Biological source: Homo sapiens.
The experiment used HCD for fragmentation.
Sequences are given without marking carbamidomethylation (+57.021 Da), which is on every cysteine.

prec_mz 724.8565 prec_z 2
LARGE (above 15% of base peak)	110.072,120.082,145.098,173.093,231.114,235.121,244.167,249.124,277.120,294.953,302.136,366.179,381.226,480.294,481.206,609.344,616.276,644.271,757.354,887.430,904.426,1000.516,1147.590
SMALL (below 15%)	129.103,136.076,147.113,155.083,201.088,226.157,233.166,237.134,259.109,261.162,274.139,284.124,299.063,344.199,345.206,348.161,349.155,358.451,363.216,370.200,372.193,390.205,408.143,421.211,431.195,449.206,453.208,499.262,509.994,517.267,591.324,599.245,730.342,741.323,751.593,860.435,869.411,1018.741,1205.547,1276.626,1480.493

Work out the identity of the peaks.
147.113: y1 | 244.167: y2 | 381.226: y3 | 480.294: y4 | 609.344: y5 | 887.430: y7 | 1000.516: y8 | 1147.590: y9 | 1276.626: y10 | 173.093: b2 | 302.136: b3 | 449.206: b4 | 1205.547: b10 | 129.103: y1-H2O | 226.157: y2-H2O | 363.216: y3-H2O | 591.324: y5-H2O | 155.083: b2-H2O | 284.124: b3-H2O | 431.195: b4-H2O | 145.098: a2 | 274.139: a3 | 421.211: a4 | 201.088: AE internal | 233.166: FL-CO internal | 235.121: HP internal | 237.134: VH internal | 249.124: EF-CO internal | 259.109: EF-H2O internal | 261.162: FL internal | 277.120: EF internal | 366.179: EVH internal | 372.193: EFL-H2O internal | 390.205: EFL internal | 408.143: YDE internal | 481.206: DEVH internal | 110.072: imm(H) | 120.082: imm(F) | 136.076: imm(Y)

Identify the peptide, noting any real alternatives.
{"TAEFLYDEVHPK": 0.99}